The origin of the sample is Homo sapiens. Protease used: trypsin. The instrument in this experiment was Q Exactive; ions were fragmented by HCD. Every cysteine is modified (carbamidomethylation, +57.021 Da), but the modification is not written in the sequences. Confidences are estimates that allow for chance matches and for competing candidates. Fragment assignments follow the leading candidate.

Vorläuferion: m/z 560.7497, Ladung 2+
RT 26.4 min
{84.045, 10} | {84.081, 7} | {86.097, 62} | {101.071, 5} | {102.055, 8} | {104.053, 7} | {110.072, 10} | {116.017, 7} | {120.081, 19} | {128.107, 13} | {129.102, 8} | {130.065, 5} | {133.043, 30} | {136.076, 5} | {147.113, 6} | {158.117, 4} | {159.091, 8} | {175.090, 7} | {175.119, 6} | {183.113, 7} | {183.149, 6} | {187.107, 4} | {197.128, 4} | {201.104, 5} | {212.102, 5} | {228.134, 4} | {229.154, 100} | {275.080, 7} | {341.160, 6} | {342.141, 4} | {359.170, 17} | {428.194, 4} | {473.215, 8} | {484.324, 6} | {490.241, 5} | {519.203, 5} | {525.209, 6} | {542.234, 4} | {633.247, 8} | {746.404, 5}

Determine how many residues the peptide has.
Residue count: 9.

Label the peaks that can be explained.
y2 at 229.154; b2 at 212.102; b3 at 359.170; b4 at 473.215; b5 at 633.247; b3-H2O at 341.160; b3-NH3 at 342.141; int NC at 275.080; int PFNC at 519.203; imm. L/I at 86.097; imm. F at 120.081; imm. C(cam) at 133.043

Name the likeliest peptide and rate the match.
NPFNCVCPL
Posterior probability: 98%

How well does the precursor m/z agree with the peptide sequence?
By calculation the m/z is 560.7493, which means an error of +0.6 ppm.

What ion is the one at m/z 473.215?
Ion: b4. m/z: 473.215. Corresponds to the first 4 residues (NPFN), charge 1+.

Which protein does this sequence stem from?
Vasorin (VASN, Q6EMK4), residues 298 to 306.